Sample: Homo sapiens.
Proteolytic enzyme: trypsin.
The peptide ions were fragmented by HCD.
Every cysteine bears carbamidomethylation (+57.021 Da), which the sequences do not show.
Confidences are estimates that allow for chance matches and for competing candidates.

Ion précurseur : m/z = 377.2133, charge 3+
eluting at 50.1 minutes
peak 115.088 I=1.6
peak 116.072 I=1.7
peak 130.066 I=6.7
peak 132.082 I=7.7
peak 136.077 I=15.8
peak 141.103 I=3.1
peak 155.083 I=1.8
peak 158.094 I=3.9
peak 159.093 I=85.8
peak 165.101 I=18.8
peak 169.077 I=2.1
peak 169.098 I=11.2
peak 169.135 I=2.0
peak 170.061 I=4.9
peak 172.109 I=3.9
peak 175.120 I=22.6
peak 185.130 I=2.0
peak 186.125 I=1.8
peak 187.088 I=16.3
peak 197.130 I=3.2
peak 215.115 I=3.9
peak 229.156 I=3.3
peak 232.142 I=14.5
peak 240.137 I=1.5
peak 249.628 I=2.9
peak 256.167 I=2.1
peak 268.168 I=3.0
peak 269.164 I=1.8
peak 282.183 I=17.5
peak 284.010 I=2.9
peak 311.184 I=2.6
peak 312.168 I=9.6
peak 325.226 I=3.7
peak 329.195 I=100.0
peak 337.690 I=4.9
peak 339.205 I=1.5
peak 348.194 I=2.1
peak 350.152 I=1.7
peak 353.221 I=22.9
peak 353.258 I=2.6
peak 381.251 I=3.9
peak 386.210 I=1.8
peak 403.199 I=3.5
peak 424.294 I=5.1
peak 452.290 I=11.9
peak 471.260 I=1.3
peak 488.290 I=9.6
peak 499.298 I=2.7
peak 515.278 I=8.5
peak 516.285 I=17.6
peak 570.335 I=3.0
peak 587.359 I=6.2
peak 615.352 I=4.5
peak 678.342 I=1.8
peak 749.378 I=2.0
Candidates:
* VPALAYWPGR 0.99
Mods: none
Intensity explained: 83%
Protein: Arylsulfatase G (ARSG, Q96EG1)
Residues: 343-352
Protein's organism: Homo sapiens
Observed mass: 1128.618 Da
Interpreted peaks: 136.077 immonium Y | 141.103 internal PA-CO | 155.083 internal PG | 158.094 y1-NH3+ | 159.093 immonium W | 165.101 y3++ | 169.098 internal PA | 169.135 a2+ | 175.120 y1+ | 185.130 internal AL | 197.130 b2+ | 215.115 y2-NH3+ | 232.142 y2+ | 249.628 y4-NH3++ | 256.167 internal ALA | 268.168 b3+ | 282.183 internal PAL | 311.184 y3-H2O+ | 312.168 y3-NH3+ | 329.195 y3+ | 348.194 internal LAY | 350.152 internal YW | 353.221 internal PALA | 353.258 a4+ | 381.251 b4+ | 424.294 a5+ | 452.290 b5+ | 515.278 y4+ | 516.285 internal PALAY | 587.359 a6+ | 615.352 b6+ | 678.342 y5+ | 749.378 y6+